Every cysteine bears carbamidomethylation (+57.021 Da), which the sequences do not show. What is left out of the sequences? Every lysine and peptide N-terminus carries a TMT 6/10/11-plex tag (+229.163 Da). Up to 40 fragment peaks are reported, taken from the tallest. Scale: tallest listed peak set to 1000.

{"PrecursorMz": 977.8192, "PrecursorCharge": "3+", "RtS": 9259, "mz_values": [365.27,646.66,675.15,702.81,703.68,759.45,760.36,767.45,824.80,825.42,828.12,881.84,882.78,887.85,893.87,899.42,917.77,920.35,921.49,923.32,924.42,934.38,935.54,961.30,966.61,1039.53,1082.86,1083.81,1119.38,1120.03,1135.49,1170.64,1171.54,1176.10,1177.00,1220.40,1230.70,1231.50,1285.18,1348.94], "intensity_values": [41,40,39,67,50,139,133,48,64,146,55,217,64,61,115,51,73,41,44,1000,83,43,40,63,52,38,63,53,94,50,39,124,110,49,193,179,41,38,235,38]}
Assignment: ENSDLNEPYLLMLPVHAANSEQAF, very likely
Molecular formula: C127[13C]4H200N31[15N]O42S | Calculated monoisotopic mass: 2930.4323 Da | Error: +1.2 ppm | Explained intensity: 24% | From protein: Ankyrin repeat protein (PAPYR_10338, A0ABQ8U654) | Residues: 41-64 | Taxon: Paratrimastix pyriformis | Peptide ends: one end was not made by the enzyme | Residues the ladder does not order: E1-D4, L5-L11, M12-L13, P14-A18, S20-E21, Q22-F24
Annotation: 365.27 = y3, 1170.64 = y11, 675.15 = b4, 759.45 = b11^2, 881.84 = b13^2, 1119.38 = b18^2, 1176.10 = b19^2, 1120.03 = y20-H2O^2, 893.87 = y16-H2O^2 or y16-NH3^2, 1171.54 = y11 iso1

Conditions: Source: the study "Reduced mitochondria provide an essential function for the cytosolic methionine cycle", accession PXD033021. Derived from Paratrimastix pyriformis. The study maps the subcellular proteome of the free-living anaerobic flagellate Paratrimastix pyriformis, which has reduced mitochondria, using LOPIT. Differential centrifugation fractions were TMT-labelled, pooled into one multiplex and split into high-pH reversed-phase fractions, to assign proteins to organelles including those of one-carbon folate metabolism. Recorded for this sample: material: cells; tmt channels: differential centrifugation subcellular fractions (LOPIT). enzyme=trypsin. For these measurements the instrument was Orbitrap Fusion and fragmentation was done by CID. Low-resolution MS/MS; allow 0.5 m/z on fragment masses.